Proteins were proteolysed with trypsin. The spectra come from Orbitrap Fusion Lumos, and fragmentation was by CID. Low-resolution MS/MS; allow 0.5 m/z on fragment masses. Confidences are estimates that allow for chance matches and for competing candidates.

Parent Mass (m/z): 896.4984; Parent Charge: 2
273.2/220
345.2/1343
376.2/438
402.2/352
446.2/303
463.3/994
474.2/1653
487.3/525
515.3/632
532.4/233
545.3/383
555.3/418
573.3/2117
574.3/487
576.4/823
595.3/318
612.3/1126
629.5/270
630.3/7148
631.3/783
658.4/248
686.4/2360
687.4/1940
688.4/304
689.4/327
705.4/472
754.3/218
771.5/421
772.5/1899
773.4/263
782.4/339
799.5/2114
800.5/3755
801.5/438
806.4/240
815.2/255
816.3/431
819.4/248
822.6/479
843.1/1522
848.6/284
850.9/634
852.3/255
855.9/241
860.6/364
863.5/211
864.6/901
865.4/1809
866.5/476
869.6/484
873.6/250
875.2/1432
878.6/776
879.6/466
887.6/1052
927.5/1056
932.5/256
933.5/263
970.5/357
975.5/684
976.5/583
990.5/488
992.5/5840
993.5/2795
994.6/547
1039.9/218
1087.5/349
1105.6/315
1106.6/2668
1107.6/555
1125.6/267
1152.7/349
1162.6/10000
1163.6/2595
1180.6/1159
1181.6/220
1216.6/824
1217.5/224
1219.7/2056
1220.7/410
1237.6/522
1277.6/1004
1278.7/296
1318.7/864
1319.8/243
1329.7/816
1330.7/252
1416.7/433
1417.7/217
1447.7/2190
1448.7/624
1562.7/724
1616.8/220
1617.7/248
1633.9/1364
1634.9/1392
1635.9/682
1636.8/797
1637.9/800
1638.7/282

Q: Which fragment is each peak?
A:
| m/z | ion |
|---|---|
| 376.2 | y1 |
| 463.3 | y2 |
| 576.4 | y3 |
| 705.4 | y4 |
| 865.4 | y5 |
| 993.5 | y6 |
| 1106.6 | y7 |
| 1219.7 | y8 |
| 1318.7 | y9 |
| 1447.7 | y10 |
| 345.2 | b1 |
| 474.2 | b2 |
| 573.3 | b3 |
| 686.4 | b4 |
| 799.5 | b5 |
| 927.5 | b6 |
| 1087.5 | b7 |
| 1216.6 | b8 |
| 1329.7 | b9 |
| 1416.7 | b10 |
| 975.5 | y6-H2O |
| 555.3 | b3-H2O |
| 545.3 | a3 |
| 658.4 | a4 |
| 887.6 | precursor-H2O(2+) |
| 574.3 | b3 M+1 |
| 866.5 | y5 M+1 |
| 994.6 | y6 M+1 |
| 1107.6 | y7 M+1 |
| 1217.5 | b8 M+1 |
| 1220.7 | y8 M+1 |
| 1319.8 | y9 M+1 |
| 1330.7 | b9 M+1 |
| 1417.7 | b10 M+1 |
| 1448.7 | y10 M+1 |

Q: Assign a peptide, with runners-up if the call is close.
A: [TMT6plex]-DEVILQC[Carbamidomethyl]EISK[TMT6plex]
Reliability: 99%

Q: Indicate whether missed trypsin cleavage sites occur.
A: Missed cleavages: none.

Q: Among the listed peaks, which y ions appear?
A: y1, y2, y3, y4, y5, y6, y7, y8, y9 and y10.

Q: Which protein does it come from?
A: Titin (Ttn, A2ASS6), residues 13822 to 13832.

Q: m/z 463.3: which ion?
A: The peak at m/z 463.3 is y2: the last 2 residues (SK), charge 1+.